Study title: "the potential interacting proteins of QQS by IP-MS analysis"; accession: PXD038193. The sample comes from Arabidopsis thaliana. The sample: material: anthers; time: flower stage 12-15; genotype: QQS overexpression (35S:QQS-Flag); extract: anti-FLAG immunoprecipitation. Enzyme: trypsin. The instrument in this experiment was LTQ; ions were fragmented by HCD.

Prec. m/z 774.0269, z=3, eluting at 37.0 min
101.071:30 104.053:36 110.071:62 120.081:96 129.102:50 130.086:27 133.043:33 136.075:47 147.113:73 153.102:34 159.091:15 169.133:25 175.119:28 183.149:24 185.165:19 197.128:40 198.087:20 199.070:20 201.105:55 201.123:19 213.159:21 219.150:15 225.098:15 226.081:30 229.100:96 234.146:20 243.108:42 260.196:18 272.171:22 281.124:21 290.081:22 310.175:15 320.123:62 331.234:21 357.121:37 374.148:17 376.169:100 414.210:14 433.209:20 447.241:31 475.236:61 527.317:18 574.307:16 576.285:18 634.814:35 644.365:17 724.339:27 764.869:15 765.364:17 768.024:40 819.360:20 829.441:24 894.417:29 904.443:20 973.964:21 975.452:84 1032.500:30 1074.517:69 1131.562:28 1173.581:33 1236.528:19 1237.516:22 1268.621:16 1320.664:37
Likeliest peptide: QNMC(cam)EIYLHVQTNNEDAIK
Posterior probability: 99%
Alternatives: n/a
Molecular formula: C97H154N28O34S2; Explained intensity: 35%; Bonds covered: 9 of 18; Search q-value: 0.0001; Observed mass: 2319.059 Da
Assignments: a1 at 101.071, immonium M at 104.053, immonium H at 110.071, y1-H2O at 129.102, y1-NH3 at 130.086, immonium C(cam) at 133.043, immonium Y at 136.075, y1 at 147.113, b2-H2O at 225.098, b2-NH3 at 226.081, b2 at 243.108, y2 at 260.196, y3 at 331.234, b3-NH3 at 357.121, b3 at 374.148, YLH internal at 414.210, y11++ at 634.814, prec-H2O+++ at 768.024, y8 at 904.443, y16++ at 973.964, y9 at 1032.500, y10 at 1131.562, y11 at 1268.621